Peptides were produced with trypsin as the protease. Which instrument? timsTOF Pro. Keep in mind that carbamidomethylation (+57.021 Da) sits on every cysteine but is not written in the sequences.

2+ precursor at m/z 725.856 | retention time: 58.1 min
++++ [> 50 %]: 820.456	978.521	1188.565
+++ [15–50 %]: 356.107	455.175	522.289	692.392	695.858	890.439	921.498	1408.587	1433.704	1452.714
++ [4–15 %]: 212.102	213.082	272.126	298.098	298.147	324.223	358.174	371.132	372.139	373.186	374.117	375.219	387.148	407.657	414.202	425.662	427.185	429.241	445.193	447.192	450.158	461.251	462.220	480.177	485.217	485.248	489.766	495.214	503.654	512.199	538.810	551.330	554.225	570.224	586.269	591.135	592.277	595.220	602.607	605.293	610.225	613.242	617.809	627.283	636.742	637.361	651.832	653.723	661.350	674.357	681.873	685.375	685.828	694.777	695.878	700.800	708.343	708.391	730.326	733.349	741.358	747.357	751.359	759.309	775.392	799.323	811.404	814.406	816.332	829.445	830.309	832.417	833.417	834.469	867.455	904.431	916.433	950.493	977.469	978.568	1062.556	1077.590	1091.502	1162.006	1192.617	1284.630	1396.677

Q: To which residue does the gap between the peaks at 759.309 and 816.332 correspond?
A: The gap comes to 57.023. The residue that fits is glycine (G), residue mass 57.021.

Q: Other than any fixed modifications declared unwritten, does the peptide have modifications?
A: No, nothing to report.

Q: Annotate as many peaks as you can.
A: {"375.22": "y3 +EVK", "522.29": "y4 +F", "692.39": "y6 +GL", "820.46": "y8 +GA", "921.50": "y9 +T", "461.25": "y9 2+", "978.52": "y10 +G", "489.77": "y10 2+", "1077.59": "y11 +V", "1192.62": "y12 +D", "374.12": "b3 +EED", "759.31": "b8", "816.33": "b9 +G", "356.11": "b3-H2O", "455.18": "b4-H2O", "512.20": "b5-H2O", "613.24": "b6-H2O"}

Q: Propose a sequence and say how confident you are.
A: EEDVGTGAGLFEVK
Estimated confidence: 0.99

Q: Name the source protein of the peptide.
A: T-complex protein 1 subunit gamma (LOC113059168, A0A6P6LF66, Carassius auratus), residues 339 to 352 (shared; other genes: 5).

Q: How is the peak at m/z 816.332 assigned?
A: The ion b9 gives the peak at m/z 816.332; it corresponds to the first 9 residues (EEDVGTGAG), charge 1+.

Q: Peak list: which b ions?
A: b3, b8 and b9.

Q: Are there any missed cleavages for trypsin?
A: No.